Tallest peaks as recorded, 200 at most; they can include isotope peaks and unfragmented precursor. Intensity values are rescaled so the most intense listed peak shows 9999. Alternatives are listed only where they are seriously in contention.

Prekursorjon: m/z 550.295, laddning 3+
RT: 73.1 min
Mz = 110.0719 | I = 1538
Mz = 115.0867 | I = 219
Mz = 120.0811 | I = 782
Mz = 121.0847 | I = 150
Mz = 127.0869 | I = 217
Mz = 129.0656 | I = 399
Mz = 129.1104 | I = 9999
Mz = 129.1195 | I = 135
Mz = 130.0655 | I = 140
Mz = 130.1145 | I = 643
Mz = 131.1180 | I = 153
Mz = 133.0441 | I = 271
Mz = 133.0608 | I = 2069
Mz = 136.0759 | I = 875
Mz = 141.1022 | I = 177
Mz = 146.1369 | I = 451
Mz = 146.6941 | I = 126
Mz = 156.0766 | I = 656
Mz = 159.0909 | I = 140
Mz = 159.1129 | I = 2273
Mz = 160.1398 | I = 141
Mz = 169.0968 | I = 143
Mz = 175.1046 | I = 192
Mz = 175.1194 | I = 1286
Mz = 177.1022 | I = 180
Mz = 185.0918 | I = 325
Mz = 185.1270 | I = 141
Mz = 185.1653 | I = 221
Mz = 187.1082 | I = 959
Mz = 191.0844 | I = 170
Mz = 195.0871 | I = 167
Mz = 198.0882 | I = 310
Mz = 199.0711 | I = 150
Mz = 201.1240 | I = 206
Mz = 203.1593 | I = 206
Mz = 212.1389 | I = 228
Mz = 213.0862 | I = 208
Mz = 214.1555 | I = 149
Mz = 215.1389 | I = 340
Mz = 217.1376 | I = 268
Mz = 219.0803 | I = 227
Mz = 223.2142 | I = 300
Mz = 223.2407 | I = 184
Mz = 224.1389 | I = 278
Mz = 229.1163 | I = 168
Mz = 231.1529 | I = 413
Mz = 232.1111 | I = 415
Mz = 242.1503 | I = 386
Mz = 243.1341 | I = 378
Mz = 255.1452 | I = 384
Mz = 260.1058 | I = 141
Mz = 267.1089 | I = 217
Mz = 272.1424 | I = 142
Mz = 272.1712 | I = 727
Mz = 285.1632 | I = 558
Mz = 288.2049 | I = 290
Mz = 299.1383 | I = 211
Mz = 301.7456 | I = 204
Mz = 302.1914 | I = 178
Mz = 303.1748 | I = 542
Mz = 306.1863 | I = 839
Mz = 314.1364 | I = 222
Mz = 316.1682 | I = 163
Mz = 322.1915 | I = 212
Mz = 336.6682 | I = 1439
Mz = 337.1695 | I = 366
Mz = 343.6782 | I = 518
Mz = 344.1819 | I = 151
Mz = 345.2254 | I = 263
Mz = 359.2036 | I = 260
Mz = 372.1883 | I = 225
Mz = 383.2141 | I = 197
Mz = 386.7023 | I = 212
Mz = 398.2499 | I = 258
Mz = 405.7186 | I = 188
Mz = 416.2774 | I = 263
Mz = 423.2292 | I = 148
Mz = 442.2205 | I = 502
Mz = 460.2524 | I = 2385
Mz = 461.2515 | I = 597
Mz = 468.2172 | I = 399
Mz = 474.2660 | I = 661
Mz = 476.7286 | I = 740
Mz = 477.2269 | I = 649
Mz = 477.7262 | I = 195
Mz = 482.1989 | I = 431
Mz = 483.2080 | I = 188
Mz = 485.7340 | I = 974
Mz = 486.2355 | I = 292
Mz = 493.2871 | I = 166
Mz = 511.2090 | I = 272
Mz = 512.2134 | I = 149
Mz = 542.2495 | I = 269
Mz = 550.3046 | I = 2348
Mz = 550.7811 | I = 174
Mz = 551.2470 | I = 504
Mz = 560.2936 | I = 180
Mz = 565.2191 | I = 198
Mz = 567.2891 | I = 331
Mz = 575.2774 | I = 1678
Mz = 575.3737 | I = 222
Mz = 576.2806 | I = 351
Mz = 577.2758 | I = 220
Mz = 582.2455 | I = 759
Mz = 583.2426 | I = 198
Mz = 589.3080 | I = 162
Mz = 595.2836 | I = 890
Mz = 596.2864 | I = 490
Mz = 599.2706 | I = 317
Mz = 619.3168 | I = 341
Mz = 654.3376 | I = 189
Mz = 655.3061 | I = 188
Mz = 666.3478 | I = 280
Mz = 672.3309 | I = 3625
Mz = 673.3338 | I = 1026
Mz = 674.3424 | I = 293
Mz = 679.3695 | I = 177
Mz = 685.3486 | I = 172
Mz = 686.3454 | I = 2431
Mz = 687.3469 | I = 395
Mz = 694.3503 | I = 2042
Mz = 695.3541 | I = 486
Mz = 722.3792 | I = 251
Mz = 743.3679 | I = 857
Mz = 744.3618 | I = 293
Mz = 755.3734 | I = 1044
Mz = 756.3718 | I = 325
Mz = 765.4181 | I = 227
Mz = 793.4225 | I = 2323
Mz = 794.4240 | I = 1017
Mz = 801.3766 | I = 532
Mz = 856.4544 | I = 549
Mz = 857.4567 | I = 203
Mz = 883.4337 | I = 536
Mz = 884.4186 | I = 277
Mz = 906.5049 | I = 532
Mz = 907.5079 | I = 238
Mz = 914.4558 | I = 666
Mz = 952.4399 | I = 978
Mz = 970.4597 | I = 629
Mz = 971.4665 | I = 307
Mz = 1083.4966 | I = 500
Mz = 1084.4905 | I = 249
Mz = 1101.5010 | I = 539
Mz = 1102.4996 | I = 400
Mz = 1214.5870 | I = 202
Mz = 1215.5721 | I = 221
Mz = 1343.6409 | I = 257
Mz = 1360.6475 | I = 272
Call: ASEHGLVVIAPDTSPR (99%)
Modified residues: none | Formula: C71H117N21O24 | Calculated mass: 1647.8580 Da | Matched intensity: 33% | Protein: S-formylglutathione hydrolase (ESD, P10768) | Position in protein: 71-86 | Organism: Homo sapiens | Observed mass: 1647.863 Da | Specificity: one end was not made by the enzyme
Matched peaks: 672.33 y6, 460.25 y4, 793.42 b8, 694.35 b7, 575.28 y5, 110.07 imm. H, 336.67 y6^2, 175.12 y1, 673.33 y6+i, 794.42 b8+i, 595.28 b6, 743.37 y7, 272.17 y2, 461.25 y4+i, 856.45 y8, 906.50 b9, 596.29 b6+i, 695.35 b7+i, 482.20 b5, 255.15 y2-NH3, 337.17 y6^2+i, 576.28 y5+i, 567.29 a6, 674.34 y6+2i, 359.20 y3, 907.51 b9+i, 372.19 y7^2, 314.14 int(PDT), 577.28 b6-H2O, 857.46 y8+i, 655.31 y6-NH3

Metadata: The sample is from Homo sapiens. Conditions of this sample: material: brain tissue, entorhinal cortex; clinical group: Alzheimer's disease (Braak stage III-IV); extract: NAS-d3 chemical acetylation, unenriched peptides (global proteome and acetylome). Cleaved with trypsin. Data were collected with HCD fragmentation on Q Exactive HF.